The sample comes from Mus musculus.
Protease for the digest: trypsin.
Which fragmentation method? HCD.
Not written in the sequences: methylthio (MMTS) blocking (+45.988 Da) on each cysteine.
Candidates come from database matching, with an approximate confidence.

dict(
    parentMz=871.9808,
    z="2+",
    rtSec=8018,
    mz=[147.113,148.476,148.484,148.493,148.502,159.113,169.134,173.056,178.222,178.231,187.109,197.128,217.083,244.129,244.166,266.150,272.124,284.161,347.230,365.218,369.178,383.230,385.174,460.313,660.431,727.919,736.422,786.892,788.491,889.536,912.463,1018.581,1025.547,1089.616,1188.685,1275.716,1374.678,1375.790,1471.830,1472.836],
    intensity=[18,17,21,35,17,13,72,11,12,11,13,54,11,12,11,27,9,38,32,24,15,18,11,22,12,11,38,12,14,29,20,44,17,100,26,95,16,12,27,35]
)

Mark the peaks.
147.11	y1
347.23	y3
460.31	y4
660.43	y6
788.49	y7
889.54	y8
1018.58	y9
1089.62	y10
1188.69	y11
1275.72	y12
1471.83	y14
736.42	y14²⁺
173.06	b2
272.12	b3
369.18	b4
244.13	a3
159.11	int(VS-CO)
169.13	int(VP-CO)
187.11	int(VS)
197.13	int(VP)
266.15	int(PVS-H2O)
284.16	int(PVS)
383.23	int(VPVS)
1472.84	y14 iso1

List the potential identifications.
DGVPVSVAETQTVISIK
ID confidence: very strong, 99%